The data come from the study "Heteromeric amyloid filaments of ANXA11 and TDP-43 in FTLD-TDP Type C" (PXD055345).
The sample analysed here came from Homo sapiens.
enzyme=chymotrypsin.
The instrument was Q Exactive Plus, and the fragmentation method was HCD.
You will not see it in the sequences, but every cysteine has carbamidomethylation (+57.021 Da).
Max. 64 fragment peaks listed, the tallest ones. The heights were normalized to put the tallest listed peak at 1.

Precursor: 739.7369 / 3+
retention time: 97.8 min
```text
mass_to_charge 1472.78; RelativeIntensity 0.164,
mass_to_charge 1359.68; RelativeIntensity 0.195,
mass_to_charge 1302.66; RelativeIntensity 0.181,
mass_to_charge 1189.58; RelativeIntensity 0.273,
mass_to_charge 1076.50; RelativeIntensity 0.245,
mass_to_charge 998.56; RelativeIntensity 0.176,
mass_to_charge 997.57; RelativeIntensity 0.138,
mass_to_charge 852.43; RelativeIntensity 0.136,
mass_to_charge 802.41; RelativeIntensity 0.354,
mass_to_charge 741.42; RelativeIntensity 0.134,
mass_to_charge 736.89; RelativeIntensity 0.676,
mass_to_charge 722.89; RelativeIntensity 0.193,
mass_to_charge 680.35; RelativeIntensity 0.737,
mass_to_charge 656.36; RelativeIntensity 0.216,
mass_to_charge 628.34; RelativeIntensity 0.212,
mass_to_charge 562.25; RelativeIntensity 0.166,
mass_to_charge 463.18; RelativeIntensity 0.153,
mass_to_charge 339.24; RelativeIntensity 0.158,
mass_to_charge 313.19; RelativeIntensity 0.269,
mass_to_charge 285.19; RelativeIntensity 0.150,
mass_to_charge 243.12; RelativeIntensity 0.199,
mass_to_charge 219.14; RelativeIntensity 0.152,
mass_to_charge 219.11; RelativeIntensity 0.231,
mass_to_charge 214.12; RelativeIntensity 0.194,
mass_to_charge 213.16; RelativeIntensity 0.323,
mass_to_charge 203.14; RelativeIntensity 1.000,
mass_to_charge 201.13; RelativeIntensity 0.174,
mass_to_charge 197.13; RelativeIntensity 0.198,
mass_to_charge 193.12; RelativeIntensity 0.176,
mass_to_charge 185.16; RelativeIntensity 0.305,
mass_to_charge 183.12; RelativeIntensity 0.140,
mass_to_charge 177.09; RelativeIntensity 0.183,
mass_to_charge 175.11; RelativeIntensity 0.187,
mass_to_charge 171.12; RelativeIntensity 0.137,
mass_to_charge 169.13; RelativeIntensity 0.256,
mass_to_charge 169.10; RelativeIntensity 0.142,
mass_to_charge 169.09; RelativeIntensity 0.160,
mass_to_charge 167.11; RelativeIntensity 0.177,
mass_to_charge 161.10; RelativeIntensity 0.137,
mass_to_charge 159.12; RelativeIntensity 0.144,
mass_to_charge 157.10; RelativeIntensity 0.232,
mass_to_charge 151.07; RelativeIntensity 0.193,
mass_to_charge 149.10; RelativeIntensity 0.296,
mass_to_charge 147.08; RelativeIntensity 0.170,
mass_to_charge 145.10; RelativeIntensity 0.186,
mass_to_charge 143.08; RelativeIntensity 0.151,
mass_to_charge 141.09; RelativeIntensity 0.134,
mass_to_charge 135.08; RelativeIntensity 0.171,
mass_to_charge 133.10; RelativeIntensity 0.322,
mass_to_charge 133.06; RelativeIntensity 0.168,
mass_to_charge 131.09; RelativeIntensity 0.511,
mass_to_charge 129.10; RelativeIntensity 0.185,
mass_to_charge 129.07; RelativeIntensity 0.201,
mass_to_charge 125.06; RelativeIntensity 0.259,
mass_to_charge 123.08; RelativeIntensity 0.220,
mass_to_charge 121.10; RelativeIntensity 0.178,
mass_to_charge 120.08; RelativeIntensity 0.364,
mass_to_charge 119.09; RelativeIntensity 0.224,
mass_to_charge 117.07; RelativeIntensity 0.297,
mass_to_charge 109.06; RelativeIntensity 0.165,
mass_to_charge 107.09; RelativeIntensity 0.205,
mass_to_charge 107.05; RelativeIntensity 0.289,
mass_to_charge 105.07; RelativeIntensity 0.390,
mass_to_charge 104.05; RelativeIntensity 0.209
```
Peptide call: FAEDVGSNKGAIIGLMVGGVVIA
Confidence in the match: strong, 90%
PTMs: none; Calculated monoisotopic mass: 2216.1875 Da; Precursor error: +0.6 ppm; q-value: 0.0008; Protein's organism: Homo sapiens; Stretches of unproven order: F1-A2, E3-D4, G6-A11, V17-V21, I22-A23
Ion assignments: 203.14 -> y2, 219.11 -> b2, 463.18 -> b4, 562.25 -> b5, 1076.50 -> b11, 1189.58 -> b12, 1302.66 -> b13, 1359.68 -> b14, 680.35 -> b14++, 1472.78 -> b15, 736.89 -> b15++, 802.41 -> b16++, 214.12 -> int. VGG, 313.19 -> int. VGGV, 104.05 -> Imm-M, 120.08 -> Imm-F